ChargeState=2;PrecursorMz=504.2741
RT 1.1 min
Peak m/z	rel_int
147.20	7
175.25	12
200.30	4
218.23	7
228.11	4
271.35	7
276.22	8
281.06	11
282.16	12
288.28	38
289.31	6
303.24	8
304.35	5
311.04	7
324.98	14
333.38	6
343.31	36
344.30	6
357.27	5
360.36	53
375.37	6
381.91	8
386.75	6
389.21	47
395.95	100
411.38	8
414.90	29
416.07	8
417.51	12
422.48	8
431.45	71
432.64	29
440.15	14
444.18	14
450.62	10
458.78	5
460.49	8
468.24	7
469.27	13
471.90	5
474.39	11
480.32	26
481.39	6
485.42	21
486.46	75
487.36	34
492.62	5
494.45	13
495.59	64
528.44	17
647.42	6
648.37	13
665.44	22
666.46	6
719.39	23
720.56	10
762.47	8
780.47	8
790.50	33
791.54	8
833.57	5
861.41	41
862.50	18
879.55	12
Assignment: ARDHPAAAAK [secure, 99%]
Share of listed intensity explained: 52%
Bonds covered: 8 of 9
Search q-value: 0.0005
Neutral mass: 1006.534 Da
Residues the ladder does not order: A1-R2
Fragment ions: y1 147.20, y2 218.23, b2 228.11, y3-H2O 271.35, y7^2+ 333.38, b3 343.31, y4 360.36, b8^2+ 395.95, y5 431.45, b4 480.32, b4 isotope 481.39, prec-H2O^2+ 495.59, y6 528.44, y7-H2O 647.42, b6 648.37, y7 665.44, y7 isotope 666.46, b7 719.39, b7 isotope 720.56, y8 780.47, b8 790.50, b8 isotope 791.54, a9 833.57, b9 861.41, b9 isotope 862.50

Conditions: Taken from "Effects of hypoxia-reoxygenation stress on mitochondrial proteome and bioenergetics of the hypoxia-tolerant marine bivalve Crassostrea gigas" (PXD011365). The sample under study is from Magallana gigas. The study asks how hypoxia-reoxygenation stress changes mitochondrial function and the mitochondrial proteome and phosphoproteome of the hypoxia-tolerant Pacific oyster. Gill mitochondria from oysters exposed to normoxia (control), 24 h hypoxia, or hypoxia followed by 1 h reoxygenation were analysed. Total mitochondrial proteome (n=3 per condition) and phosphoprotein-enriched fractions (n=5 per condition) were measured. Digestion: trypsin. The experiment used CID for fragmentation. MS2 resolution: low (0.5 m/z tolerance).